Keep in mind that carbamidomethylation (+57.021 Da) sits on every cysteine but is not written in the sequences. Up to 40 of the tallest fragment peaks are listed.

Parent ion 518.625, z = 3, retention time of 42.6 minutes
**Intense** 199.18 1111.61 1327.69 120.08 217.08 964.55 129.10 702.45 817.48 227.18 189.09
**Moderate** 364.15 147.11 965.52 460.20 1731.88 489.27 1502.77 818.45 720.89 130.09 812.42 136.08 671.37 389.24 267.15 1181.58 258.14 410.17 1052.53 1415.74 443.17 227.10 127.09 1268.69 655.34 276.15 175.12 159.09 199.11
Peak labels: 120.08 [imm F], 129.10 [y1-H2O], 130.09 [y1-NH3], 147.11 [y1], 189.09 [int. SE-CO], 199.18 [a2], 217.08 [int. SE], 227.18 [b2], 258.14 [y2-H2O], 276.15 [y2], 364.15 [int. SEF], 389.24 [y3], 410.17 [int. FFD], 655.34 [y11-H2O²⁺], 702.45 [y6], 720.89 [y12²⁺], 817.48 [y7], 964.55 [y8], 1111.61 [y9], 1327.69 [y11]
Call: LLSEFFDGKKLEK
Match confidence: very high, 99%
PTMs: none
Elemental formula: C73H116N16O21
Explained intensity: 76%
Cleavages seen: 9 of 12
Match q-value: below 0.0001
Protein match: non-chaperonin molecular chaperone ATPase (SMACR_04972, A0A8S8ZGD3)
Residues: 438-450
Taxon: Sordaria macrospora
Measured neutral mass: 1552.853 Da

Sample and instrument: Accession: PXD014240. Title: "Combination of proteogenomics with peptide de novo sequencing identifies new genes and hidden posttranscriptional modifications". The sample derives from Sordaria macrospora. The sample: strain: R19027 (wild type); genotype: wild type; genome: PRJNA391581; material: mycelium; time: 7 days; medium: BMM liquid medium; method: trypsin digestion, pH 8. Proteins were proteolysed with trypsin.